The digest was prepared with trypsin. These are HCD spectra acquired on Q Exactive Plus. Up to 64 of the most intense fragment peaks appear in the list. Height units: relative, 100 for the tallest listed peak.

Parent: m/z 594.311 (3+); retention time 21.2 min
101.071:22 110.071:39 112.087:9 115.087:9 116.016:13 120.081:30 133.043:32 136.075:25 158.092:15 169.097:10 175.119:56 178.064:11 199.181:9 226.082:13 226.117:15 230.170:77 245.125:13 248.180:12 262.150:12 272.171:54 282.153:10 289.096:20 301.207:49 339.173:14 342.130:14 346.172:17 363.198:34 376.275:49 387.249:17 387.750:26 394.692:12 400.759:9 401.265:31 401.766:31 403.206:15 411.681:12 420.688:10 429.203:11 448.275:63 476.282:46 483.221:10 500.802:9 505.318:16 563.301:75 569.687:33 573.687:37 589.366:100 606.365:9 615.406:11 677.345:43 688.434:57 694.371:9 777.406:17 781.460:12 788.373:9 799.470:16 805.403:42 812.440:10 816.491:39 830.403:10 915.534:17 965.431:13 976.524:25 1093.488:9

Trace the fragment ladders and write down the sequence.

The precursor sits at m/z 594.311 with charge 3+, so the neutral mass is 1779.911 Da.

The y ions, taken from the C-terminus, build up from water plus a proton (19.018):
y1 175.119: +156.101 = R
y2 262.150: +87.031 = S
y3 363.198: +101.048 = T
y4 476.282: +113.084 = L/I
y5 589.366: +113.084 = L/I
y6 688.434: +99.068 = V
y7 816.491: +128.057 = Q
y8 976.524: +160.033 = C(+57.02)
From the final y ion to the full peptide (MH+): 804.39 = an unresolved gap

b ladder from the N-terminus, baseline proton = 1.007:
b1 301.207: +300.200 = A with the terminal +229.16
b2 448.275: +147.068 = F
b3 563.301: +115.026 = D
b4 677.345: +114.044 = N
b5 805.403: +128.058 = Q
b6 965.431: +160.028 = C(+57.02)
b7 1093.488: +128.057 = Q

The matching peptide is (+229.16)-AFDNQC(+57.02)QVLITSR; 1779.914 Da is its calculated mass. The ladders do not distinguish L from I.

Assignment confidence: confident
Peak assignments: 175.119 y1, 262.150 y2, 363.198 y3, 476.282 y4, 589.366 y5, 688.434 y6, 816.491 y7, 976.524 y8, 301.207 b1, 448.275 b2, 563.301 b3, 677.345 b4, 805.403 b5, 965.431 b6, 1093.488 b7, 158.092 y1-NH3, 245.125 y2-NH3, 346.172 y3-NH3, 799.470 y7-NH3, 788.373 b5-NH3, 777.406 a5, 289.096 internal-QC(+57.02), 101.071 immonium Q, 112.087 immonium R-NH3, 120.081 immonium F, 133.043 immonium C(cam), 230.170 intact tag